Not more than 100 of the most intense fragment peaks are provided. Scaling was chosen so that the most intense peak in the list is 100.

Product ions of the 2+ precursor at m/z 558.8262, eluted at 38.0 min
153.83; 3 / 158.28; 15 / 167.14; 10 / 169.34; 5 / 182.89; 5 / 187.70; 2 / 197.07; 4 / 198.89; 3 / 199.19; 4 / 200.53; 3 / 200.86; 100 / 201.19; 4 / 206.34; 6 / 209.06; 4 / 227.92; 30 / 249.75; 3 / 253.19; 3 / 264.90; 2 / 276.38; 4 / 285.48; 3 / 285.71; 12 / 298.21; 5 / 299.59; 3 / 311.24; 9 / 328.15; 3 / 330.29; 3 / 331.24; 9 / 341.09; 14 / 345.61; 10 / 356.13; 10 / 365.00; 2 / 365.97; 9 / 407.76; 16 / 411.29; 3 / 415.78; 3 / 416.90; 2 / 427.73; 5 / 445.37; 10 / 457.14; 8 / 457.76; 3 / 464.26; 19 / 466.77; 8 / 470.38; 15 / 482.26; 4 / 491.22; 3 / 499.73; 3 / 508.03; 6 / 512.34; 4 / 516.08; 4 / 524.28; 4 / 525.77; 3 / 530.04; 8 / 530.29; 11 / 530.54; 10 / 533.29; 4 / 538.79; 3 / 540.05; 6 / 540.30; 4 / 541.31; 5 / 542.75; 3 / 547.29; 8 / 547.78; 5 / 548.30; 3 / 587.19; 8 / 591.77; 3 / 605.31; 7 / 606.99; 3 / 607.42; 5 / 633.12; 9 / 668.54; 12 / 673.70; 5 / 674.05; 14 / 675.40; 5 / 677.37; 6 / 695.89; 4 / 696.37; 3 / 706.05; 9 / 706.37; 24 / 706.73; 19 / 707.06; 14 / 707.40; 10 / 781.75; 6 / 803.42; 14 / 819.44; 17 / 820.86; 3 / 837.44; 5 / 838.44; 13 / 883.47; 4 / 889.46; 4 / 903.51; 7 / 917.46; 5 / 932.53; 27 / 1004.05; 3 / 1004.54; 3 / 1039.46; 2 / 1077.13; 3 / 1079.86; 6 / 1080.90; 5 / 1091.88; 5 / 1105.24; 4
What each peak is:
* 605.31 = y5
* 819.44 = y7 +IT
* 932.53 = y8 +I
* 466.77 = y8(2+)
* 298.21 = b3 +AII
* 411.29 = b4 +I
* 512.34 = b5 +T
* 457.76 = y8-18(2+)
Matches:
  AIIITQ[Deamidated]VTEK - 0.35
  none of these - 0.65

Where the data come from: The sample was sourced from Bombyx mori. The digest was prepared with trypsin. The spectra were recorded on LTQ Orbitrap.